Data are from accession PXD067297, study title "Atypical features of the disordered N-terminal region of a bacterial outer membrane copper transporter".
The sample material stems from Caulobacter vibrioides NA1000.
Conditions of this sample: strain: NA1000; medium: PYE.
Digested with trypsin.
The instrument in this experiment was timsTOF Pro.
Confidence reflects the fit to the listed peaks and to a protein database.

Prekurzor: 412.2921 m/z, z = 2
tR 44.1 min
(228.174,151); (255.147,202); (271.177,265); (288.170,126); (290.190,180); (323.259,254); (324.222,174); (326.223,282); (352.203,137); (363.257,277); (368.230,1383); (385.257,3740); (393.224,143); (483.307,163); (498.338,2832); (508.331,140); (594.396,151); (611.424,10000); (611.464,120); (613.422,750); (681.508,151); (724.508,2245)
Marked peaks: y2-NH3 at 271.177, y3-NH3 at 368.230, y3 at 385.257, y4 at 498.338, y5-NH3 at 594.396, y5 at 611.424, y6 at 724.508
Ranking:
1. VLLLPLR - 0.90
2. VILLPLR - 0.05
These differ only by I and L, which have the same mass.
Modified residues: none; Molecular formula: C40H74N10O8; Theoretical neutral mass: 822.5691 Da; Intensity explained: 86%; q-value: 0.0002; Protein: Acetyltransferase (CCNA_00410, A0A0H3C4I8); Stretches of unproven order: P5-R7